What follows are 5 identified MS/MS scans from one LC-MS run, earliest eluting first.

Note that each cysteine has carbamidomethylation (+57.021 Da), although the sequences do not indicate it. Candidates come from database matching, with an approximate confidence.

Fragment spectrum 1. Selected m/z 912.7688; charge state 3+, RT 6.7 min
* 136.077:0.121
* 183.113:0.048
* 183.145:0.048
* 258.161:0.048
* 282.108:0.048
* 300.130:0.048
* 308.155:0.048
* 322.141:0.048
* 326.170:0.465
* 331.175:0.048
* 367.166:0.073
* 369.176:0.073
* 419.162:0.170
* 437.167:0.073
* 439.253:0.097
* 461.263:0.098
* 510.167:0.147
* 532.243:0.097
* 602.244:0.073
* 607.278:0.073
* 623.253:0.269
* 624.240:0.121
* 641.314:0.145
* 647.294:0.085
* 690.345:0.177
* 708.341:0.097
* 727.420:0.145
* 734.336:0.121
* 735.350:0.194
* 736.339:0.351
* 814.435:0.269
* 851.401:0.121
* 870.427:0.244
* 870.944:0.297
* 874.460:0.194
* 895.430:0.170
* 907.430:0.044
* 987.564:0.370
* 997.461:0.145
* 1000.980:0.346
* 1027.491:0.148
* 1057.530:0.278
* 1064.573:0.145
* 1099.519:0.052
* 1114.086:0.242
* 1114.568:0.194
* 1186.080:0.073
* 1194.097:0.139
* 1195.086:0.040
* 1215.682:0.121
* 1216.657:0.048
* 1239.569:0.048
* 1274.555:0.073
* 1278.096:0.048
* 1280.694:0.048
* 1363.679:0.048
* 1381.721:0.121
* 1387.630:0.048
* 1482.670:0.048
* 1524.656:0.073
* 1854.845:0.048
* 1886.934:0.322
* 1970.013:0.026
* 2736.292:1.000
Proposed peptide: DAYCLLNFGDSVTTDHISPAGNIQK - 0.90
Chemical formula: C118H182N32O41S
Backbone bonds with an ion: 10 of 24
Measured neutral mass: 2735.285 Da
Residues whose order the peaks leave open: D1-Y3, G9-V12, T13-D15, H16-I17, P19-K25
Ions assigned: 136.077 -> immonium Y, 322.141 -> a3, 510.167 -> b4, 623.253 -> b5, 708.341 -> a6, 727.420 -> y7, 736.339 -> b6, 814.435 -> y8, 870.427 -> y17^2+, 997.461 -> b8, 1000.980 -> y19^2+, 1057.530 -> y20^2+, 1064.573 -> y10, 1114.086 -> y21^2+, 1194.097 -> y22^2+, 1363.679 -> y13-H2O, 1381.721 -> y13, 1886.934 -> y18, 2736.292 -> prec

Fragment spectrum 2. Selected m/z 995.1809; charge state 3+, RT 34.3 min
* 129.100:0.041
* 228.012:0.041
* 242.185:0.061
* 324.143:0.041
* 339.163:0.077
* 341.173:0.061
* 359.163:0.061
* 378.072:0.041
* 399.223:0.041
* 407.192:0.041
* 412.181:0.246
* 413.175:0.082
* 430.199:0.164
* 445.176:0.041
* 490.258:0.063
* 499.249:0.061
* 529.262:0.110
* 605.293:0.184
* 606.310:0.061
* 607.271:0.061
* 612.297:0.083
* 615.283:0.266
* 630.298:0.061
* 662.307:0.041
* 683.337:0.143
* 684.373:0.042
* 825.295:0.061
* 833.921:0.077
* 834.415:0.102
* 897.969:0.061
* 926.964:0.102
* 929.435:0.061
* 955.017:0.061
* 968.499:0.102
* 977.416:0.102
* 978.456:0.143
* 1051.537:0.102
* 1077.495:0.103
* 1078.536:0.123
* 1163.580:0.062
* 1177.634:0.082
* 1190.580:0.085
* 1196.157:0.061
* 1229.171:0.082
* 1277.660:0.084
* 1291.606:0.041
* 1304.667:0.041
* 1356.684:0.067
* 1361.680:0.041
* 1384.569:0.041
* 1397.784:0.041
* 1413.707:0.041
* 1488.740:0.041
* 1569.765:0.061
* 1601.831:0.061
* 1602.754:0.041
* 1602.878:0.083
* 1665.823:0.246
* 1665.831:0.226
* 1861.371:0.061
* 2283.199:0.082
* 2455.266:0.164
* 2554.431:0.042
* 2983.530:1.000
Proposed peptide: (ac)-AASSAVTANYVLKPPPFALDALEPHM(ox)SK - 0.90
Chemical formula: C135H211N33O41S
Backbone bonds with an ion: 9 of 27
Measured neutral mass: 2982.521 Da
Residues whose order the peaks leave open: A1-S3, N9-Y10, V11-K13, P14-E23, P24-K28
Ions assigned: 359.163 -> b4, 412.181 -> b5-H2O, 430.199 -> b5, 529.262 -> b6, 605.293 -> y11-H2O^2+, 612.297 -> b7-H2O, 615.283 -> y5, 630.298 -> b7, 683.337 -> b8-H2O, 978.456 -> b10, 1177.634 -> y21^2+, 1277.660 -> y23^2+, 1304.667 -> y24-NH3^2+, 1356.684 -> y25^2+, 1601.831 -> y15-CH4SO, 1665.831 -> y15, 2283.199 -> y20, 2455.266 -> y22, 2983.530 -> prec

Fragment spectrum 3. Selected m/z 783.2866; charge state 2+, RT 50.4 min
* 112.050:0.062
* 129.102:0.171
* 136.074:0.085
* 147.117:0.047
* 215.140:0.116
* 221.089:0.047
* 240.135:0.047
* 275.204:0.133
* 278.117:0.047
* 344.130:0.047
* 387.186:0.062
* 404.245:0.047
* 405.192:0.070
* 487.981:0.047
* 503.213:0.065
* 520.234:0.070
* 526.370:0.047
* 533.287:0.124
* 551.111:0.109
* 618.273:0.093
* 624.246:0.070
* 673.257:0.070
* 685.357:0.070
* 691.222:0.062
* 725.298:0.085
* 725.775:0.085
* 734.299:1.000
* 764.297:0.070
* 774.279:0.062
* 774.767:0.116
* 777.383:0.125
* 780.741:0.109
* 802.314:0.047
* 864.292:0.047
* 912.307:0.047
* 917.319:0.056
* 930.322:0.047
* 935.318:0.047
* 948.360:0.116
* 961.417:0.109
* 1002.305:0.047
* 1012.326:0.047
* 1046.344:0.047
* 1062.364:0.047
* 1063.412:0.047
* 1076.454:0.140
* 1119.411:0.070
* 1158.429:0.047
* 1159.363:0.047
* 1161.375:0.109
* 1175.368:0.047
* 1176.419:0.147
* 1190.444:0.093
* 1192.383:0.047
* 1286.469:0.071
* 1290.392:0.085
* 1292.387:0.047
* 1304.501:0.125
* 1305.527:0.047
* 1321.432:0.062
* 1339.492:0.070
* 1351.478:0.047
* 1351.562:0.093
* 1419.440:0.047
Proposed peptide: KYGGNDS(ph)DEDEEK - 0.85; else YGGNDS(ph)DEDEEKK - 0.15
Chemical formula: C59H89N16O32P
Backbone bonds with an ion: 6 of 12
Measured neutral mass: 1564.559 Da
Residues whose order the peaks leave open: K1-S7
Ions assigned (first sequence): 129.102 -> y1-H2O, 136.074 -> immonium Y, 387.186 -> y3-H2O, 405.192 -> y3, 520.234 -> y4, 734.299 -> prec-H3PO4^2+, 764.297 -> y6, 774.279 -> prec-H2O^2+, 774.767 -> prec-NH3^2+, 917.319 -> b8, 948.360 -> b9-H3PO4, 1046.344 -> b9, 1063.412 -> b10-H3PO4, 1119.411 -> y10-H3PO4, 1161.375 -> b10, 1176.419 -> y11-H3PO4, 1290.392 -> b11, 1339.492 -> y12-H3PO4, 1419.440 -> b12

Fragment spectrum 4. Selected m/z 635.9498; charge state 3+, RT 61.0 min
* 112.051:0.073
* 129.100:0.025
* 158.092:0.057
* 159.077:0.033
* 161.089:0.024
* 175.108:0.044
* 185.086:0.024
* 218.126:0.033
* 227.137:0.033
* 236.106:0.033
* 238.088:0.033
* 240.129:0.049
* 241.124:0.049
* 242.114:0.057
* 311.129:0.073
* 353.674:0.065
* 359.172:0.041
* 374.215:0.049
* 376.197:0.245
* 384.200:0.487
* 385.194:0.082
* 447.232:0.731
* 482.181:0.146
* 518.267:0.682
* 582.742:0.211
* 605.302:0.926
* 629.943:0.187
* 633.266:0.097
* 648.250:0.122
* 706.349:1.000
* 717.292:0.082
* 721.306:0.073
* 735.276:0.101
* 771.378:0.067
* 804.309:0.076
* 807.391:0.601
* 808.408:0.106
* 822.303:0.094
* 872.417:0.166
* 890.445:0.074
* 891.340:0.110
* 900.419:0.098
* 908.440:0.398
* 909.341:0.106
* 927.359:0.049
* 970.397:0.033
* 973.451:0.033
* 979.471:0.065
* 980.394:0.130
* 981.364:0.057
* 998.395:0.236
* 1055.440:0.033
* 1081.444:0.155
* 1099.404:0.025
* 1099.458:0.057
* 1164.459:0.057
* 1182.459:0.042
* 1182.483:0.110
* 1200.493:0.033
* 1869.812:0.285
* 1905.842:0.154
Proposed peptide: TRGS(ph)PSSSSATTTSAASNR - 0.85; else T(ph)RGSPSSSSATTTSAASNR - 0.10
Chemical formula: C69H121N26O35P
Backbone bonds with an ion: 10 of 18
Measured neutral mass: 1904.828 Da
Residues whose order the peaks leave open: T1-G3, P5-S9, S17-R19
Ions assigned (first sequence): 158.092 -> b3^2+, 159.077 -> SA internal, 353.674 -> y7^2+, 359.172 -> y3-NH3, 376.197 -> y3, 384.200 -> b4-H3PO4, 447.232 -> y4, 482.181 -> b4, 518.267 -> y5, 605.302 -> y6, 629.943 -> prec-H2O^3+, 648.250 -> b6-H2O, 706.349 -> y7, 721.306 -> b15-H2O^2+, 735.276 -> b7-H2O, 807.391 -> y8, 822.303 -> b8-H2O, 890.445 -> y9-H2O, 900.419 -> b10-H3PO4, 908.440 -> y9, 909.341 -> b9-H2O, 927.359 -> b9, 970.397 -> a10, 979.471 -> y10, 980.394 -> b10-H2O, 981.364 -> b10-NH3, 998.395 -> b10, 1081.444 -> b11-H2O, 1099.458 -> b11, 1182.483 -> b12-H2O, 1200.493 -> b12, 1905.842 -> prec

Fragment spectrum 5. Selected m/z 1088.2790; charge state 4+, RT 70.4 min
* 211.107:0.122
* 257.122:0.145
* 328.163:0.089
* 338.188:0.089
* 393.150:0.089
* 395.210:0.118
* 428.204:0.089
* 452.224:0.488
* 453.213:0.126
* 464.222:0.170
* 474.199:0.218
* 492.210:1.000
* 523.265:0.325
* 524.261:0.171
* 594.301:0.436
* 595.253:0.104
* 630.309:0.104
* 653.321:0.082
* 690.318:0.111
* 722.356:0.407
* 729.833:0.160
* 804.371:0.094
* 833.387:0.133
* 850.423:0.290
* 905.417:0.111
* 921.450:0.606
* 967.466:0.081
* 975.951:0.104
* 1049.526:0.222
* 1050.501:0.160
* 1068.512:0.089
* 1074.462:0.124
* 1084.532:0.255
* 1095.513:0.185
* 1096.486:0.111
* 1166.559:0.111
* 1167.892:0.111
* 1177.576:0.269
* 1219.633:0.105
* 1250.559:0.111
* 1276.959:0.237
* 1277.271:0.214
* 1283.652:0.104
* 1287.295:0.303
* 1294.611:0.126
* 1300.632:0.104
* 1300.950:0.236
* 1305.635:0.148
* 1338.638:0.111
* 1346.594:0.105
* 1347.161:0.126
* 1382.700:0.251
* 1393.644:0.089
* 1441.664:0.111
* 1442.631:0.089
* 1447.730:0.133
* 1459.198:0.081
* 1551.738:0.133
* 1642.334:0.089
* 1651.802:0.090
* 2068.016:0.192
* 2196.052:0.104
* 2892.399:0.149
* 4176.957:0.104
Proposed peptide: TM(ox)SGVPTNTYYNLQAQQQLQLQHQQQQQQAQQAAGGYR - 0.99
Chemical formula: C183H285N59O63S
Backbone bonds with an ion: 22 of 37
Measured neutral mass: 4349.087 Da
Residues whose order the peaks leave open: T1-G4, P6-T7, Y10-L13, Q16-L19, L21-Q25, Y37-R38
Ions assigned: 328.163 -> QAQ internal, 338.188 -> y2, 393.150 -> b4, 395.210 -> y3, 452.224 -> y4, 464.222 -> a5, 474.199 -> b5-H2O, 492.210 -> b5, 523.265 -> y5, 594.301 -> y6, 653.321 -> y12^2+, 690.318 -> b7, 722.356 -> y7, 804.371 -> b8, 833.387 -> y8-NH3, 850.423 -> y8, 905.417 -> b9, 921.450 -> y9, 1049.526 -> y10, 1177.576 -> y11, 1305.635 -> y12, 1338.638 -> y23-NH3^2+, 1347.161 -> y23^2+, 1382.700 -> y24^2+, 1459.198 -> b25^2+, 1551.738 -> y27-NH3^2+, 2068.016 -> y18, 2196.052 -> y19, 2892.399 -> y25

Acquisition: The sample analysed here came from Arabidopsis thaliana. The study examines how the Raf-like kinases Raf36 and Raf22, which act downstream of SnRK2 kinases, shape abscisic acid (ABA) signalling in Arabidopsis. Phosphoproteomes of wild-type and raf22raf36-1 double mutant plants were compared to find proteins phosphorylated downstream of these kinases. Enzyme used for proteolysis: trypsin. MS instrument: TripleTOF 5600.